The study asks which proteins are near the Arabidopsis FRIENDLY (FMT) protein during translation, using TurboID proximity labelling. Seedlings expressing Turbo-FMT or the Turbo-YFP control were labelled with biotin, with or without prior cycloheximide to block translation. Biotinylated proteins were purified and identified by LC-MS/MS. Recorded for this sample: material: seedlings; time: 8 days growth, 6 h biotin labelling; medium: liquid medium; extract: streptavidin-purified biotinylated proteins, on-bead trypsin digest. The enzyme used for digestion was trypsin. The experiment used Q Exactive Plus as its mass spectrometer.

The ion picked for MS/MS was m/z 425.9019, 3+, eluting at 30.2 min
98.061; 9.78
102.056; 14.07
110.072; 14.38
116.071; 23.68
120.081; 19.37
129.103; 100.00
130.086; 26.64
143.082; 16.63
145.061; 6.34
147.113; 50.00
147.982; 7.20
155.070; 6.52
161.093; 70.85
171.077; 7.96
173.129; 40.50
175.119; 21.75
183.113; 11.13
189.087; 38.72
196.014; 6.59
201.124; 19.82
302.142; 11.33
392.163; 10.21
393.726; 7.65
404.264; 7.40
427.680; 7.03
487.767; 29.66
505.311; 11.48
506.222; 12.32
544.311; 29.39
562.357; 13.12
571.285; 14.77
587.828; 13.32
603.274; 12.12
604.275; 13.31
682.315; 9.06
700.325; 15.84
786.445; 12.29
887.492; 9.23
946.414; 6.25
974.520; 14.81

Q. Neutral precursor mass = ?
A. Taking the proton mass 1.00728 off the m/z and then multiplying by 3 gives 1274.684 Da.

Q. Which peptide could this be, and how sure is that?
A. {"TSLSTSHSSLKK": 0.99}

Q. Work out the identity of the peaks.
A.
147.113 y1 +K
562.357 y5
786.445 y7 +SH
393.726 y7^2
887.492 y8 +T
974.520 y9 +S
487.767 y9^2
544.311 y10^2 +L
587.828 y11^2 +S
189.087 b2 +TS
129.103 y1-H2O
130.086 y1-NH3
171.077 b2-H2O
161.093 a2
173.129 int SL-CO
183.113 int SL-H2O
201.124 int SL
110.072 imm(H)

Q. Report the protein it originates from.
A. Uncharacterized protein (At1g24160, A0A654EEG3), residues 340 to 351; the same sequence is also encoded elsewhere (other genes: 3).

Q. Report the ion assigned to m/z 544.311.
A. m/z: 544.311 | Ion: y10^2 | Description: the last 10 residues (LSTSHSSLKK), charge 2+

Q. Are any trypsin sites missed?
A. Count: 1. Location: after K11.